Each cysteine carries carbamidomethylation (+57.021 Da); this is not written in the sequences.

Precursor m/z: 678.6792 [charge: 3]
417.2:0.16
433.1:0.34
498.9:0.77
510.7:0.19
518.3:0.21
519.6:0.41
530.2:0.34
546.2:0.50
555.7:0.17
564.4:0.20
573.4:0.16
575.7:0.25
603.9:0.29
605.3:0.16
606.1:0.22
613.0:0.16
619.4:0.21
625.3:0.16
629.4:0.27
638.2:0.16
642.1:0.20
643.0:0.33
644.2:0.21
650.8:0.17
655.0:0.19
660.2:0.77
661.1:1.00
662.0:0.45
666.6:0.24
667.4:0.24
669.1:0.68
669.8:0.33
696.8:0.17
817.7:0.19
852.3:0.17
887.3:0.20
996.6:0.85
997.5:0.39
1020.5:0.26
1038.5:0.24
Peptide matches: {"EMIQAHCPAPAADIQILR": "high"}
Share of listed intensity explained: 35%
Measured neutral mass: 2033.016 Da
Fragment annotation:
417.2:0.16 = unassigned
433.1:0.34 = unassigned
498.9:0.77 = y9 2+
510.7:0.19 = b9-H2O 2+
518.3:0.21 = unassigned
519.6:0.41 = b9 2+
530.2:0.34 = unassigned
546.2:0.50 = unassigned
555.7:0.17 = unassigned
564.4:0.20 = unassigned
573.4:0.16 = b5
575.7:0.25 = unassigned
603.9:0.29 = b11 2+
605.3:0.16 = unassigned
606.1:0.22 = unassigned
613.0:0.16 = unassigned
619.4:0.21 = unassigned
625.3:0.16 = y5-NH3
629.4:0.27 = unassigned
638.2:0.16 = unassigned
642.1:0.20 = unassigned
643.0:0.33 = unassigned
644.2:0.21 = unassigned
650.8:0.17 = unassigned
655.0:0.19 = unassigned
660.2:0.77 = unassigned
661.1:1.00 = unassigned
662.0:0.45 = unassigned
666.6:0.24 = unassigned
667.4:0.24 = unassigned
669.1:0.68 = unassigned
669.8:0.33 = unassigned
696.8:0.17 = b13 2+
817.7:0.19 = b15 2+
852.3:0.17 = b7-H2O
887.3:0.20 = y16 2+
996.6:0.85 = y9
997.5:0.39 = y9 isotope
1020.5:0.26 = b9-H2O
1038.5:0.24 = b9

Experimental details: Protease for the digest: trypsin. Fragmentation technique: CID. Fragment m/z values are accurate only to about 0.5.